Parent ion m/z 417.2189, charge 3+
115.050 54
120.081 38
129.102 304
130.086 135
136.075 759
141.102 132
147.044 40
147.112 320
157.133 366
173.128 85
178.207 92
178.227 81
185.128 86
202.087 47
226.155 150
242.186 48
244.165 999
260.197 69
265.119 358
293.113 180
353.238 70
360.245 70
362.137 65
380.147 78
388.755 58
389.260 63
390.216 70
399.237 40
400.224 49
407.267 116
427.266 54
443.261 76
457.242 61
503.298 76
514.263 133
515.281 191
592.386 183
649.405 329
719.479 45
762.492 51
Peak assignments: 147.112: y1 +K, 244.165: y2 +P, 515.281: y5 +GVD, 293.113: b2 +YE, 380.147: b3 +S, 129.102: y1-H2O, 130.086: y1-NH3, 226.155: y2-H2O, 362.137: b3-H2O, 265.119: a2, 399.237: K(+114.04)GV internal, 443.261: SLK(+114.04) internal, 514.263: K(+114.04)GVD internal, 136.075: imm. Y
Best match: YESLK(+114.04)GVDPK
How sure: high, 99%
Formula: C55H88N14O19
Calculated monoisotopic mass: 1248.6350 Da
Mass error: -0.1 ppm
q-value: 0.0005
Organism: Homo sapiens
Neutral mass: 1248.635 Da
Residues the ladder does not order: Y1-E2, L4-K5, G6-D8

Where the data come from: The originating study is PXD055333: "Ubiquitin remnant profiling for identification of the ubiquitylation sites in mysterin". Source species: Homo sapiens. The sample: strain: HEK293T; material: cells; genotype: mysterin RING finger and ATPase mutant (H4014N/K2426A/K2775A) overexpression; extract: K-ε-GG ubiquitin remnant peptide enrichment. Protease: trypsin. Spectra were acquired by HCD fragmentation; the instrument was Orbitrap Fusion Lumos.